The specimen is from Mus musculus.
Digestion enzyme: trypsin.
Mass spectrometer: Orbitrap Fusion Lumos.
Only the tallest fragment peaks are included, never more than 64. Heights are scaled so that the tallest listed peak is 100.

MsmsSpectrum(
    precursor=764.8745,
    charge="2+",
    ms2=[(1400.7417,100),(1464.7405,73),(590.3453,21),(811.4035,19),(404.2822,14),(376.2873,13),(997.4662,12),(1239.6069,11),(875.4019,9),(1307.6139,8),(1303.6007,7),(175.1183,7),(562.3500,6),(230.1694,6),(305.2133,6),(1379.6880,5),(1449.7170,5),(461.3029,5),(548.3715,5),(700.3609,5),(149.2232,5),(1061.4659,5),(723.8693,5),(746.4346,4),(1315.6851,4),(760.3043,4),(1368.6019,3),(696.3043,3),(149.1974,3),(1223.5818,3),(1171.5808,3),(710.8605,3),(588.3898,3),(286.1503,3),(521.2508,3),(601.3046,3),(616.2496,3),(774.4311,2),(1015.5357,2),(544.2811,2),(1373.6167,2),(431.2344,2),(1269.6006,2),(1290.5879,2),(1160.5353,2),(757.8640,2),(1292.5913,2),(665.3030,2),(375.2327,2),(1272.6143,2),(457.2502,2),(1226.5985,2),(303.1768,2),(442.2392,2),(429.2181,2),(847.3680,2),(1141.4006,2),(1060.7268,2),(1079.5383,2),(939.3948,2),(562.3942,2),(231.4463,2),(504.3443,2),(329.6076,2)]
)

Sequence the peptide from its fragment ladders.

For the precursor at m/z 764.8745 in charge state 2+, the neutral mass is 1527.734 Da.

y ions, from the C-terminus, starting at water plus a proton (19.018):
y1 175.1183: +156.1005 = R
y2 303.1768: +128.0585 = Q
y4 521.2508: +218.0740 = possibly A + M(+15.99), or M + S
y(n) 939.3948: +418.1440 = a gap of unknown composition
Last y ion to whole peptide (MH+): 589.35 = possibly E + R, or V + W, after taking off the terminal +304.21

b ladder, read from the N-terminal end, beginning with a proton (1.007):
b1 404.2822: +403.2749 = V with the terminal +304.21
b2 461.3029: +57.0207 = G
b3 590.3453: +129.0424 = E
b5 774.4311: +184.0858 = possibly P + S
b(n) 1079.5383: +305.1072 = a gap of unknown composition
MH+ less water exceeds the last b ion by 431.19, corresponding to a gap of unknown composition

Given the precursor mass, the b ion at 774.4311 and the y ion at 521.2508 break bonds that are 234.07 apart: possibly C + M, or M(+15.99) + S
Given the precursor mass, the b ion at 1079.5383 and the y ion at 521.2508 break bonds that are 71.04 apart: A
Given the precursor mass, the b ion at 1079.5383 and the y ion at 303.1768 break bonds that are 147.03 apart: M(+15.99)

So far the sequence reads (+304.21)-VGE[184.0858][234.07]AM(+15.99)QR, with masses in place of the unread parts.

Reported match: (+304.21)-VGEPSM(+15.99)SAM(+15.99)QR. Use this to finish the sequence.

184.0858: PS, 184.085 by calculation
234.07: M(+15.99)S, 234.067 by calculation
Peptide mass: 1527.735 Da (calculated).

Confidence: 0.99
Interpreted peaks:
| m/z | ion |
|---|---|
| 175.12 | y(1) |
| 286.15 | y(2)-NH3 |
| 303.18 | y(2) |
| 305.21 | cleaved tag |
| 376.29 | a(1) |
| 404.28 | b(1) |
| 457.25 | y(4)-CH4SO |
| 461.30 | b(2) |
| 521.25 | y(4) |
| 544.28 | y(5)-CH4SO |
| 562.35 | a(3) |
| 590.35 | b(3) |
| 746.43 | a(5) |
| 774.43 | b(5) |
| 875.40 | y(8)-CH4SO |
| 939.39 | y(8) |
| 1015.54 | b(8)-CH4SO |
| 1061.47 | y(10)-CH4SO |
| 1079.54 | b(8) |